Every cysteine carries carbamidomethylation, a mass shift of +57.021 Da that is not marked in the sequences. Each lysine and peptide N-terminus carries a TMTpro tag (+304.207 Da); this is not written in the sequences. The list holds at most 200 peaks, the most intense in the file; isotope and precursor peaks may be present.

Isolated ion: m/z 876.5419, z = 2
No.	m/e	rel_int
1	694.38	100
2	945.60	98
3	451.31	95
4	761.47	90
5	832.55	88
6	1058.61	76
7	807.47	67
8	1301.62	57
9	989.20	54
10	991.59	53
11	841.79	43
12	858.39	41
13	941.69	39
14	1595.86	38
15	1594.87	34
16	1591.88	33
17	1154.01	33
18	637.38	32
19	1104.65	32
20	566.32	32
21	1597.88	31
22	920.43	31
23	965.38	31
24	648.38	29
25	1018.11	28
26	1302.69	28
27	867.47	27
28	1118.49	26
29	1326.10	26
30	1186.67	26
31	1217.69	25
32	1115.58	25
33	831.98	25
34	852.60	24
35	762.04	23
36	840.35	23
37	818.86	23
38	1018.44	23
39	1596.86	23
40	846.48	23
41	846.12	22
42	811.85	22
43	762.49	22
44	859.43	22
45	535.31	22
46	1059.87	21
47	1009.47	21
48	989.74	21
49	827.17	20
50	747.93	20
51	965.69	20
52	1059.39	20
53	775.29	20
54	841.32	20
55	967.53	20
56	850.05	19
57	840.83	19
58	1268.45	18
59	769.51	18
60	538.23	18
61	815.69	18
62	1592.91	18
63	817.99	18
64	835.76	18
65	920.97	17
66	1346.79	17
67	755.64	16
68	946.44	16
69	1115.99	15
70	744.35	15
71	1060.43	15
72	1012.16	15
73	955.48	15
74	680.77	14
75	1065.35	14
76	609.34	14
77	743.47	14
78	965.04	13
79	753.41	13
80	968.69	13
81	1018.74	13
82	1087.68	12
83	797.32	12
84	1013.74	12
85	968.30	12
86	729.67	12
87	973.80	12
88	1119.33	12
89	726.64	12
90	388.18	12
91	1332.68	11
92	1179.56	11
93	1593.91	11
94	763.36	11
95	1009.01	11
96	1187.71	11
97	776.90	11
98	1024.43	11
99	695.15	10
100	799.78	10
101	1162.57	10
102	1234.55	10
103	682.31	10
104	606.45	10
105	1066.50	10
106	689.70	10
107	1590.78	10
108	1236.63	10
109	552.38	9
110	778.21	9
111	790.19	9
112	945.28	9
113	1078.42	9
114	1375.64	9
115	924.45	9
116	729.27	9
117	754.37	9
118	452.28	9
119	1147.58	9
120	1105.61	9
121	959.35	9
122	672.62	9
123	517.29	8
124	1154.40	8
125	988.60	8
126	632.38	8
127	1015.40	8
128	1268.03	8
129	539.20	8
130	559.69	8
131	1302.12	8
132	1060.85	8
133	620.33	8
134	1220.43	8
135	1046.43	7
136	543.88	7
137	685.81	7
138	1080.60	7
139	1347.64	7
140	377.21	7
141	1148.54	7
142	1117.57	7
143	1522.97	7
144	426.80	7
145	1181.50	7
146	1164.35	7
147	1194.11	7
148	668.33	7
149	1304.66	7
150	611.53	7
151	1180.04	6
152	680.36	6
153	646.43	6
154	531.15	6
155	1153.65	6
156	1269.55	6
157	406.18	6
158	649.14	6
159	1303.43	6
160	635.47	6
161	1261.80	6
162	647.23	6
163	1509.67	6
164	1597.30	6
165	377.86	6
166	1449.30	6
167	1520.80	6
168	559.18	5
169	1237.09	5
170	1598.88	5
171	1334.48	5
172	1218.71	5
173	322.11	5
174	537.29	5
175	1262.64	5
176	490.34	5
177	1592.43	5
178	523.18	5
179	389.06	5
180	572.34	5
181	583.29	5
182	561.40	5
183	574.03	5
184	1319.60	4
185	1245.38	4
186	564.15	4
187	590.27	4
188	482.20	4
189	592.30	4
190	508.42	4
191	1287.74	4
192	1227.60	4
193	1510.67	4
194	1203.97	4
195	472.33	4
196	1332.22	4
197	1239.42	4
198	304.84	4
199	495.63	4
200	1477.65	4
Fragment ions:
- y4, 694.38
- b6, 945.60
- y1, 451.31
- b4, 761.47
- b5, 832.55
- b7, 1058.61
- y5, 807.47
- b10, 1301.62
- y7, 991.59
- y3, 637.38
- y8, 1104.65
- y2, 566.32
- y6, 920.43
- b3, 648.38
- precursor-H2O 2+, 867.47
- b9, 1186.67
- y9, 1217.69
- b2, 535.31
- y10, 1346.79
- b6 iso1, 946.44
- y9 2+, 609.34
- b4-H2O, 743.47
- y8-NH3 or a8, 1087.68
- b9 iso1, 1187.71
- y1 iso1, 452.28
- y8 iso1, 1105.61
- b2-H2O, 517.29
- y10 iso1, 1347.64
- b1, 406.18
- y9 iso1, 1218.71
Sequences that fit:
  TELIALLGADK 99%
Modified residues: only the fixed ones; Intensity explained: 34%; Backbone bonds with an ion: 10 of 10; Protein's organism: Streptomyces formicae; Measured neutral mass: 1751.069 Da; Stretches of unproven order: none

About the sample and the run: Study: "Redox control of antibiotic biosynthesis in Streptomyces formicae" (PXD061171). The sample under study is from Streptomyces formicae. Conditions of this sample: material: whole-cell biomass; medium: SFM agar; time: 5 days growth. For digestion, trypsin was used. Instrument and fragmentation method: Orbitrap Eclipse, CID. Fragment m/z values are accurate only to about 0.5.